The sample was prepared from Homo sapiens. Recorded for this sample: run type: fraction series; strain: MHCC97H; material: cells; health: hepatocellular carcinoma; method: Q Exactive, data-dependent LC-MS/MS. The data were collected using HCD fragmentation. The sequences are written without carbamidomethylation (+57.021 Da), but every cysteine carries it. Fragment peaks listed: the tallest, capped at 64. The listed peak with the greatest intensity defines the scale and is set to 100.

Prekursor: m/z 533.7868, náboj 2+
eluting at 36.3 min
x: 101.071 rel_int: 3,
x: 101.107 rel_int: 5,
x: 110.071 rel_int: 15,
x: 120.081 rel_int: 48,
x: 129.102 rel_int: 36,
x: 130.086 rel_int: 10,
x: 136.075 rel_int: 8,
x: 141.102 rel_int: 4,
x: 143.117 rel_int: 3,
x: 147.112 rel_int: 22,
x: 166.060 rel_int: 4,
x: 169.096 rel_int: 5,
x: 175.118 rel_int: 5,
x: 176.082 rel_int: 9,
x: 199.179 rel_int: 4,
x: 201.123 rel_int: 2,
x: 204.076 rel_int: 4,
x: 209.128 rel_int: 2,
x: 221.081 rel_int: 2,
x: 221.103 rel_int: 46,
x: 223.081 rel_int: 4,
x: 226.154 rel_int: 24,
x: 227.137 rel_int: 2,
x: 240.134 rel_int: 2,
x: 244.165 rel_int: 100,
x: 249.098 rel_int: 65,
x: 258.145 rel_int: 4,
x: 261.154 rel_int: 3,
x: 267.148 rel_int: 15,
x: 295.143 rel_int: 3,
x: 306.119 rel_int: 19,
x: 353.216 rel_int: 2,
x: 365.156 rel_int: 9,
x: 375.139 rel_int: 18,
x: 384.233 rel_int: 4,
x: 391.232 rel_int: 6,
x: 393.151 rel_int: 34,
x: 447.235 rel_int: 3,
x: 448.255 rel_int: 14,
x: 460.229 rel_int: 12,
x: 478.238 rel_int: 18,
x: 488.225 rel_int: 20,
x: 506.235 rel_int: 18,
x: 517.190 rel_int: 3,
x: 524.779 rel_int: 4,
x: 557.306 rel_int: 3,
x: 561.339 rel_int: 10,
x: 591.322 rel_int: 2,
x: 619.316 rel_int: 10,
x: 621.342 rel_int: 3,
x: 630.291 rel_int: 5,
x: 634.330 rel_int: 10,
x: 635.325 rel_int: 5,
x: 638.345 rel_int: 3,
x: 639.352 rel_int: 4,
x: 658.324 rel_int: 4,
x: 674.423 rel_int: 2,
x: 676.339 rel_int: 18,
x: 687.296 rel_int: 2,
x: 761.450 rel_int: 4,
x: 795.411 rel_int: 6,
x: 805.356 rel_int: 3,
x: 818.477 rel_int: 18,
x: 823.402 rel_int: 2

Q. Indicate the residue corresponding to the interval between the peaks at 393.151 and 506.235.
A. That is a gap of 113.084, so it matches leucine or isoleucine (L/I) (residue mass 113.084).

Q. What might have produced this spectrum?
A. [Gln->pyro-Glu]-QHGSILGFPK (high)

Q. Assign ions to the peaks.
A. imm Q = 101.071; imm K = 101.107; imm H = 110.071; imm F = 120.081; y1-H2O = 129.102; y1-NH3 = 130.086; y1 = 147.112; internal-SI = 201.123; a2 = 221.103; y2-H2O = 226.154; y2-NH3 = 227.137; internal-GSI-H2O = 240.134; y2 = 244.165; b2 = 249.098; internal-GSI = 258.145; b3 = 306.119; a4 = 365.156; b4-H2O = 375.139; y3 = 391.232; b4 = 393.151; y4 = 448.255; a5 = 478.238; b5-H2O = 488.225; b5 = 506.235; prec-H2O++ = 524.779; y5 = 561.339; a6 = 591.322; b6 = 619.316; b7-H2O = 658.324; y6 = 674.423; b7 = 676.339; y7 = 761.450; a8 = 795.411; y8 = 818.477; b8 = 823.402